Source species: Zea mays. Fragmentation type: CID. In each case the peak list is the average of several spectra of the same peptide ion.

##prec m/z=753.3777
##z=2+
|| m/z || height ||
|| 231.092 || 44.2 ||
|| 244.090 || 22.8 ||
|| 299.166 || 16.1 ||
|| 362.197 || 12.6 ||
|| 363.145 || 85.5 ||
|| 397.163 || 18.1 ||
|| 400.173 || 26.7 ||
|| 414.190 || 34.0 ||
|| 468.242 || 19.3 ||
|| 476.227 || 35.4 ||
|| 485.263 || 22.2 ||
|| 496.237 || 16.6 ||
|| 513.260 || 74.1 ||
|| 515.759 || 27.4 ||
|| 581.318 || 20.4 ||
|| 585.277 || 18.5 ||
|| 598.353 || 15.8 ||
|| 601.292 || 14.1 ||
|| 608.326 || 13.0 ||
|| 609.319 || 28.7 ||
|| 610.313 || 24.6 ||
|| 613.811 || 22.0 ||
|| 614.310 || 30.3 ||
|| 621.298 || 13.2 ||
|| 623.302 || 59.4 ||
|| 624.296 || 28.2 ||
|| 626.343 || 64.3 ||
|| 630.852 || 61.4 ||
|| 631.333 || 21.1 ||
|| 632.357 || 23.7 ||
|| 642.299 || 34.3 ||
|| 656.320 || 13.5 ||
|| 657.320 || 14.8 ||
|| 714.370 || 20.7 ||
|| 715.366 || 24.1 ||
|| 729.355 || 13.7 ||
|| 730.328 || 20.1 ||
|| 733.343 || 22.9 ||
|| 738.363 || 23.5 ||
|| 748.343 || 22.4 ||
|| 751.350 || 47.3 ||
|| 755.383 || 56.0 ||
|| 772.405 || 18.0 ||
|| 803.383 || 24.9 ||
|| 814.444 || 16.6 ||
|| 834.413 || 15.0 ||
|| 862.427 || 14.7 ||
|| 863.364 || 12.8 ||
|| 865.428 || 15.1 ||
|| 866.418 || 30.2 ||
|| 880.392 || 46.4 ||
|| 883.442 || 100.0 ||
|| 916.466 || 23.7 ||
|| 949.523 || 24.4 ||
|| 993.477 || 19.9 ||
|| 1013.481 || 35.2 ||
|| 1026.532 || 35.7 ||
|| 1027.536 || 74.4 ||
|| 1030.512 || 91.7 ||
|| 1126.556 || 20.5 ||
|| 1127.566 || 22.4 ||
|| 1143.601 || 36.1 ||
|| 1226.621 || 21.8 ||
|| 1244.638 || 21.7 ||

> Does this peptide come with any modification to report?
No, nothing to report.

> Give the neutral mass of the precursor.
First m/z − 1.00728, then × 2: 1504.741 Da.

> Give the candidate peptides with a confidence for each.
LNADVLEQFITEN
Probability correct: 0.99

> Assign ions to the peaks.
363.145  y3 +TEN
476.227  y4 +I
623.302  y5 +F
751.350  y6 +Q
880.392  y7 +E
993.477  y8 +L
299.166  b3 +LNA
414.190  b4 +D
513.260  b5 +V
626.343  b6 +L
755.383  b7 +E
883.442  b8 +Q
1030.512  b9 +F
1143.601  b10 +I
1244.638  b11 +T
244.090  y2-18
733.343  y6-18
863.364  y7-17
397.163  b4-17
496.237  b5-17
608.326  b6-18
609.319  b6-17
738.363  b7-17
865.428  b8-18
866.418  b8-17
1013.481  b9-17
1126.556  b10-17
1226.621  b11-18
485.263  a5
598.353  a6
231.092  int. TE
362.197  int. FIT
400.173  int. NADV
624.296  y5 iso1
1127.566  b10-17 iso1